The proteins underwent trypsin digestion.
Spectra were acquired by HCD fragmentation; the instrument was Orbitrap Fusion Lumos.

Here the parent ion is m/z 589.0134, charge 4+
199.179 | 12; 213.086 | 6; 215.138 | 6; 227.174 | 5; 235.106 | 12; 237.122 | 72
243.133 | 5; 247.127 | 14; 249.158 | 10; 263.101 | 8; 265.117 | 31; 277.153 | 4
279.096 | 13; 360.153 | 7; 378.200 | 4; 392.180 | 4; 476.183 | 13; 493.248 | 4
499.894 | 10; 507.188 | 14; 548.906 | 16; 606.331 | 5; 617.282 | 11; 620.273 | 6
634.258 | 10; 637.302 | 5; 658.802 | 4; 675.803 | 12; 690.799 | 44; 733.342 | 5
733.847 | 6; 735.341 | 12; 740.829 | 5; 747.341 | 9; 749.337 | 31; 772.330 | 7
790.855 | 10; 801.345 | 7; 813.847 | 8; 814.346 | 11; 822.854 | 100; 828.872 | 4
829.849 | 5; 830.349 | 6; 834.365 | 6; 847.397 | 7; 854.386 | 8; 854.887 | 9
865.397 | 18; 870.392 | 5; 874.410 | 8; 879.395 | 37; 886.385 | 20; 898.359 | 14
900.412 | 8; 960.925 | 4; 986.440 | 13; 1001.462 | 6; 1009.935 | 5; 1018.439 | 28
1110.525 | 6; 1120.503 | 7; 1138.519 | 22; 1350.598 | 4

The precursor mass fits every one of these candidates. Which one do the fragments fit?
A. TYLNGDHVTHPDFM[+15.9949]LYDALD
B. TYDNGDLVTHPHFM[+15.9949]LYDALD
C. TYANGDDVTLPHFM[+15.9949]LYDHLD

Candidate A: TYLNGDHVTHPDFM[+15.9949]LYDALD. Ion matches (b and y): 16 for A, 12 for B and 3 for C.

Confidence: very strong
Identified fragments: int PD = 213.086, int DF-CO = 235.106, a2 = 237.122, y2 = 247.127, int YL-CO = 249.158, int DF = 263.101, b2 = 265.117, int YL = 277.153, int YD = 279.096, int PDF = 360.153, b3 = 378.200, int LYD = 392.180, b13^3 = 499.894, int PDFM[+15.9949] = 507.188, b14^3 = 548.906, int PDFM[+15.9949]L = 620.273, b12^2 = 675.803, b13-NH3^2 = 740.829, b13^2 = 749.337, b7 = 801.345, b14-H2O^2 = 813.847, b14-NH3^2 = 814.346, b14^2 = 822.854, b15-H2O^2 = 870.392, b15^2 = 879.395, b8 = 900.412, b16^2 = 960.925, b9 = 1001.462, b17-NH3^2 = 1009.935, b17^2 = 1018.439, a10 = 1110.525, b10-H2O = 1120.503, b10 = 1138.519, b12 = 1350.598